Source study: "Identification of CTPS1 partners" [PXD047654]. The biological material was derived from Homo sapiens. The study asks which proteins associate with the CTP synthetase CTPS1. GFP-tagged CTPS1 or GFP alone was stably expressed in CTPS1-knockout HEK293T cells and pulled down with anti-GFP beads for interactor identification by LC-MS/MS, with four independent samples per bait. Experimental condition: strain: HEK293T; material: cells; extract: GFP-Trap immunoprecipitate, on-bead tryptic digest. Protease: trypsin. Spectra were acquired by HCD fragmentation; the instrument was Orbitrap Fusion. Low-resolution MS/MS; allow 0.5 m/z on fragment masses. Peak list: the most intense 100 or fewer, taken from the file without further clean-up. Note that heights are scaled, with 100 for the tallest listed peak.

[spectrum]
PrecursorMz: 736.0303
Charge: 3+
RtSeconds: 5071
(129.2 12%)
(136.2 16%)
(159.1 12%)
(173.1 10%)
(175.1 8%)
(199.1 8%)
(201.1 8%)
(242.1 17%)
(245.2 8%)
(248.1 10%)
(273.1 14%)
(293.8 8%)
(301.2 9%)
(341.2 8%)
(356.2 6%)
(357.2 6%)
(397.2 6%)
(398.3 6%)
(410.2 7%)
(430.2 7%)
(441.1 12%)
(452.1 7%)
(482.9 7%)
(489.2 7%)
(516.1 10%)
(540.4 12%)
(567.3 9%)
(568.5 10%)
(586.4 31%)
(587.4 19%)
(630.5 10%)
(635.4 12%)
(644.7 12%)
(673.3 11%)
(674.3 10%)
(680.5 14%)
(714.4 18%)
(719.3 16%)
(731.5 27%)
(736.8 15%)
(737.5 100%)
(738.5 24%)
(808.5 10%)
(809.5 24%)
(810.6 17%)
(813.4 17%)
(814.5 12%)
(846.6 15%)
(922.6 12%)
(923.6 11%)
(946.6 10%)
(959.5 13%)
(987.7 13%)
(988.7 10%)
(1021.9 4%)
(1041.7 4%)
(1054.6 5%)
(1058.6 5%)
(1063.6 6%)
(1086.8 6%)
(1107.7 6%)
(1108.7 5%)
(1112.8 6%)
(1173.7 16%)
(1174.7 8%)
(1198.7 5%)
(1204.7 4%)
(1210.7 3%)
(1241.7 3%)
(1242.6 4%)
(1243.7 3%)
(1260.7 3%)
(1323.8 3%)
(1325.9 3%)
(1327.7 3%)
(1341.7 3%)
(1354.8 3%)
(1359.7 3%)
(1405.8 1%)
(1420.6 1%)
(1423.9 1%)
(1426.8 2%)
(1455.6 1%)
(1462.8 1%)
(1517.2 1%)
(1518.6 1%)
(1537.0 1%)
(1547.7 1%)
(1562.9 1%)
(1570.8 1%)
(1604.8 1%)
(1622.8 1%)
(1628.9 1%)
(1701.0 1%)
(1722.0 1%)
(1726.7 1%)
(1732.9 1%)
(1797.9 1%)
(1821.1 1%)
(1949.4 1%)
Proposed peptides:
#1 RTVEEEDQIFLDGQENKR | high
Modified residues: none
Molecular formula: C92H148N28O35
Calculated mass: 2205.0662 Da
Mass error: +1.3 ppm
Intensity explained: 12%
Bond coverage: 7 of 17
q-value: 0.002
Precursor neutral mass: 2205.069 Da
Order taken from the database: R1-E6, I9-F10, G13-K17
Marked peaks: 129.2: a1; 175.1: y1; 430.2: b7(2+); 731.5: y6; 846.6: y7; 959.5: y8; 987.7: b8; 988.7: b8 iso1; 1462.8: y12